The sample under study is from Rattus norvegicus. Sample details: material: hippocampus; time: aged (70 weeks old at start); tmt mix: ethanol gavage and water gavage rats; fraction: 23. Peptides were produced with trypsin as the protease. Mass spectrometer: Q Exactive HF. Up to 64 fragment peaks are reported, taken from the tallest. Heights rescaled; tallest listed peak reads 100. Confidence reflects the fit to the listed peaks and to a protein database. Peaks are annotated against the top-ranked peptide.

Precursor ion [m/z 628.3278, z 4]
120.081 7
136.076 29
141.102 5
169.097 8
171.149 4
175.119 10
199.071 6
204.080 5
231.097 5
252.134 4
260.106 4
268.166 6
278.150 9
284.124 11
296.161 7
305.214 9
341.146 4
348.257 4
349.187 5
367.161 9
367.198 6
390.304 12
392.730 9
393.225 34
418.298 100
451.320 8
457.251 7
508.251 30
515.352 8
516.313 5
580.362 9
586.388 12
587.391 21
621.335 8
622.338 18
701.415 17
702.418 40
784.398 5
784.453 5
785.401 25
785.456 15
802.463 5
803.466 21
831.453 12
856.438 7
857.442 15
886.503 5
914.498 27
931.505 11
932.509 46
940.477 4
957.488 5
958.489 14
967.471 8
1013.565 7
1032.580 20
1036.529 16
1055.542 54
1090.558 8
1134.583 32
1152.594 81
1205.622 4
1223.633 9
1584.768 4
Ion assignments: 175.119 = y1 +R, 393.225 = y3 +FA, 508.251 = y4 +D, 621.335 = y5 +I, 784.398 = y6 +Y, 418.298 = b1 +[+304.2071]-L, 515.352 = b2 +P, 586.388 = b3 +A, 701.415 = b4 +D, 802.463 = b5 +T, 931.505 = b6 +E, 784.453 = b5-H2O, 390.304 = a1, 278.150 = internal-PPT-H2O, 284.124 = internal-PAD, 296.161 = internal-PPT, 367.198 = internal-APPT, 120.081 = imm F, 136.076 = imm Y, 305.214 = cleaved tag
Assignment: [+304.2071]-LPADTEVVC[+57.0215]APPTAYIDFAR, 0.99
Mods: a TMTpro tag on the N-terminus and carbamidomethylation on C9 | Calculated mass: 2509.2848 Da | Matched intensity: 35% | Bonds covered: 11 of 19 | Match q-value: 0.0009 | Order taken from the database: V7-A14, F18-A19